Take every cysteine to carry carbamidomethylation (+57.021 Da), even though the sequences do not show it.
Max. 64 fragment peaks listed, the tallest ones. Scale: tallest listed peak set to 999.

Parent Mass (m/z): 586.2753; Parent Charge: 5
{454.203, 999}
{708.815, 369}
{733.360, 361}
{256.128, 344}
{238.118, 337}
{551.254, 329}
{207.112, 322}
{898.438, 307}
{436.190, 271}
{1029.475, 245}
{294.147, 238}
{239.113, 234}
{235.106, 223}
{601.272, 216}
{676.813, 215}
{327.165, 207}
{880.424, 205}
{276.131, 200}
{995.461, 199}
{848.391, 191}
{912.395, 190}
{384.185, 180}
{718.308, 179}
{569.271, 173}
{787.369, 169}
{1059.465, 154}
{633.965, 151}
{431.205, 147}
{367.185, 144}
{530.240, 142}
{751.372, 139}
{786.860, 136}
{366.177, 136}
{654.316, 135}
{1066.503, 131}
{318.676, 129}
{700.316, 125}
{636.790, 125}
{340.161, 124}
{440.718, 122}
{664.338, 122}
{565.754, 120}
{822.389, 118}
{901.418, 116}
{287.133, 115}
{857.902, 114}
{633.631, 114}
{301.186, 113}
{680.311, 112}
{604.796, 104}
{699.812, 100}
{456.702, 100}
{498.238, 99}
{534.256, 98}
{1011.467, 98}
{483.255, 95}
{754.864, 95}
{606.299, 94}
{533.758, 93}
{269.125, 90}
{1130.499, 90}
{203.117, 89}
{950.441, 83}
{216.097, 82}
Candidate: THTNPLSFMPSAAGVGSAAAFGHSAEHM(ox)K (0.99)
Modified residues: oxidation on M28 | Calculated monoisotopic mass: 2926.3490 Da | Precursor error: -3.0 ppm | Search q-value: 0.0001 | Protein: 2-oxoglutarate:ferredoxin oxidoreductase delta subunit (forD, A0A0K2G932)
Peak annotations:
mz,ion
454.203,b4
708.815,y14^2+
733.360,b7-H2O
256.128,int PSA
238.118,int PSA-H2O
551.254,b5
207.112,int SF-CO
898.438,b8
436.190,b4-H2O
1029.475,b9
294.147,y2
239.113,b2
235.106,int SF
601.272,y11^2+
676.813,y14-CH4SO^2+
327.165,int PSAA
880.424,b8-H2O
276.131,b5^2+
995.461,y9-CH4SO
912.395,y8
384.185,int PSAAG
718.308,y6
569.271,y11-CH4SO^2+
1059.465,y9
633.965,y20^3+ isotope
431.205,y3
367.185,b7-H2O^2+
530.240,y9^2+
751.372,b7
786.860,y16^2+
654.316,y6-CH4SO
1066.503,y10-CH4SO
700.316,y14-H2O^2+ isotope
636.790,y12^2+
340.161,b3
440.718,b8-H2O^2+
664.338,b6
565.754,y10^2+
822.389,y17^2+
901.418,y19^2+
287.133,int SAAG
857.902,y18^2+
633.631,y20^3+
680.311,y13^2+
699.812,y14-H2O^2+
456.702,y8^2+
498.238,y9-CH4SO^2+
534.256,y10-CH4SO^2+ isotope
1011.467,b9-H2O
483.255,int PSAAGV
754.864,y16-CH4SO^2+
533.758,y10-CH4SO^2+
1130.499,y10
216.097,int TN

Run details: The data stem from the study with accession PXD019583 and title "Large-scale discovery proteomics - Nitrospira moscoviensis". The sample was prepared from Nitrospira moscoviensis. Recorded for this sample: run type: fraction series; strain: M-1; genome: NZ_CP011801.1; material: cells; medium: NOB mineral salts medium with nitrite; setting: membrane bioreactor, steady state; extract: soluble protein fraction, high pH reversed-phase fractionated; fraction: high pH fraction 7. Cleaved with trypsin. Which instrument? Q Exactive.